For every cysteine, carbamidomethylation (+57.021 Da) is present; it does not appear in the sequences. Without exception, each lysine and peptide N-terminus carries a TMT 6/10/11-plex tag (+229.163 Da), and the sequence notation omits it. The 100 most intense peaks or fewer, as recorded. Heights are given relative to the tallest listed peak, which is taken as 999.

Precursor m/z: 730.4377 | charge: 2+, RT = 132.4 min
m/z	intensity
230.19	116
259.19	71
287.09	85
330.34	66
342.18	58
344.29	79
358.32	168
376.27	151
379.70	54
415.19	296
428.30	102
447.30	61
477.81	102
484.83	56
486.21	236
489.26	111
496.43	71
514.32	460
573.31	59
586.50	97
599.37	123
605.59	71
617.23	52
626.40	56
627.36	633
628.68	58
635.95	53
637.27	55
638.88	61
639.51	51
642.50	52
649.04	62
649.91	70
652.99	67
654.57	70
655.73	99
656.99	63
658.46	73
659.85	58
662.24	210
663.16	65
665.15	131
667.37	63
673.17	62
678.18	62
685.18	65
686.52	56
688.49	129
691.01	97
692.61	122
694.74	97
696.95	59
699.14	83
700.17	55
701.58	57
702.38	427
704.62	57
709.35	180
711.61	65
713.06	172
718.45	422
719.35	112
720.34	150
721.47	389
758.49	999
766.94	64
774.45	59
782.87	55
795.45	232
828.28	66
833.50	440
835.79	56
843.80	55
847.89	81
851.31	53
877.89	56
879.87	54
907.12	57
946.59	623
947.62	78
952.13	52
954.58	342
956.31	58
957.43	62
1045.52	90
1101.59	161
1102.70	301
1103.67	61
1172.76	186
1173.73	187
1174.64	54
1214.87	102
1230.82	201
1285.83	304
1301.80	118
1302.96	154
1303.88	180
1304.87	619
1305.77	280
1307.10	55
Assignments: y(6) = 702.38 | y(7) = 833.50 | y(8) = 946.59 | y(9) = 1045.52 | y(10) = 1102.70 | y(11) = 1173.73 | b(1) = 287.09 | b(2) = 358.32 | b(3) = 415.19 | b(4) = 514.32 | b(5) = 627.36 | b(6) = 758.49 | b(8) = 954.58 | b(9) = 1101.59 | b(10) = 1172.76 | b(11) = 1285.83 | y(3)-NH3 = 342.18 | y(4)-NH3 = 489.26 | b(4)-H2O = 496.43 | a(1) = 259.19 | a(2) = 330.34 | a(5) = 599.37 | prec-H2O²⁺ = 721.47 | y(8)+i = 947.62 | y(10)+i = 1103.67 | y(11)+i = 1174.64
What it could be:
1. GAGVIMPVFALR: 99%
Elemental formula: C65[13C]4H115N16[15N]O15S | Monoisotopic mass: 1458.8584 Da | Intensity explained: 47% | Cleavages seen: 10 of 11 | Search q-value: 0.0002 | Protein match: 4-alpha-glucanotransferase (PAPYR_3605, A0ABQ8UQA7) | Position in protein: 619-630 | Protein's organism: Paratrimastix pyriformis

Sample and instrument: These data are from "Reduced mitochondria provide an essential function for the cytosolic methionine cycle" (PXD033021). Taxon: Paratrimastix pyriformis. The sample: material: cells; tmt channels: differential centrifugation subcellular fractions (LOPIT). The digest was prepared with trypsin. Fragmentation: CID; instrument: Orbitrap Fusion. The fragment scans are low resolution (about ±0.5 m/z).